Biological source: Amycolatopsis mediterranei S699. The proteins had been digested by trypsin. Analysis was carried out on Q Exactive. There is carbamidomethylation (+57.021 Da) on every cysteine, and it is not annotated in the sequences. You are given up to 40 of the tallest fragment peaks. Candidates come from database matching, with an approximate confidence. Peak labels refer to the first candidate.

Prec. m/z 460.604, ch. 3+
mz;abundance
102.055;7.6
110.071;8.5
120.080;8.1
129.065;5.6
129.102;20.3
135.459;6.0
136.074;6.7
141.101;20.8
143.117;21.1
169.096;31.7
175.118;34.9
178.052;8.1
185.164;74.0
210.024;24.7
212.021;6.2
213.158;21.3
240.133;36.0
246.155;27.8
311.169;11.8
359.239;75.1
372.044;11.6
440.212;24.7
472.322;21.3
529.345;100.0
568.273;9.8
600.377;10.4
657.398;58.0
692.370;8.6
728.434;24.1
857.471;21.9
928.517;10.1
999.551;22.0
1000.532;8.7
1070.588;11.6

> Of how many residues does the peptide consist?
Residues: 15.

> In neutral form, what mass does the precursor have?
1378.790 Da = 3 × (m/z − 1.00728).

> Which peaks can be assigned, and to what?
imm. E 102.055, internal-AG 129.065, internal-PA-28 141.101, internal-PA 169.096, y1 175.118, a2 185.164, b2 213.158, internal-PAA 240.133, y2 246.155, internal-PAAA 311.169, y3 359.239, internal-PAAAE 440.212, y4 472.322, y5 529.345, y6 600.377, y7 657.398, y8 728.434, y9 857.471, y10 928.517, y11 999.551, y12 1070.588

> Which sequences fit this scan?
VLPAAAEAGAGIIAR [very high, 99%]